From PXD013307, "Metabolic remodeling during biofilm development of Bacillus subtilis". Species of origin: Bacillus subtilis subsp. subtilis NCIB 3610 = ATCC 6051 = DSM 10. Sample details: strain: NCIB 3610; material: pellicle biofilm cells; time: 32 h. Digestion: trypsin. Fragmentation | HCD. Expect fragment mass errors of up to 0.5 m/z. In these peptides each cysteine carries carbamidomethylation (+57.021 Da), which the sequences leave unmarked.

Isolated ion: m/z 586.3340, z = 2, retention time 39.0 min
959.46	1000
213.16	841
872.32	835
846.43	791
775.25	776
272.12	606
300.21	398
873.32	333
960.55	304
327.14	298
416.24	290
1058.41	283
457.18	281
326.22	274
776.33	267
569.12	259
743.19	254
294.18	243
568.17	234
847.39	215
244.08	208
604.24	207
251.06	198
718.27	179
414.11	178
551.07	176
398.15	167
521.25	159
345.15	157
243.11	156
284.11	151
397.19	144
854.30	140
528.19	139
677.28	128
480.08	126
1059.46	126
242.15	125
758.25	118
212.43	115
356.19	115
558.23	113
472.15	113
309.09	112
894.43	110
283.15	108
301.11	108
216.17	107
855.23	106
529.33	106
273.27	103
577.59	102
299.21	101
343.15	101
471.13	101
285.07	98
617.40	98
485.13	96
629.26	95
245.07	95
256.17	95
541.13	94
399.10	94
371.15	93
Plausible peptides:
#1 LVLAGNGMAGIR: 99%
Modified residues: none
Molecular formula: C50H90N16O14S
Error: -0.7 ppm
Matched intensity: 47%
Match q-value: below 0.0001
Organism: Bacillus subtilis
Precursor neutral mass: 1170.653 Da
Ions assigned: 213.16 = b2, 326.22 = b3, 327.14 = y3-18, 345.15 = y3, 397.19 = b4, 398.15 = y4-18, 416.24 = y4, 568.17 = b6, 577.59 = parent-18(2+), 604.24 = y6, 718.27 = y7, 758.25 = y8-17, 775.25 = y8, 776.33 = y8 isotope, 846.43 = y9, 847.39 = y9 isotope, 959.46 = y10, 960.55 = y10 isotope, 1058.41 = y11, 1059.46 = y11 isotope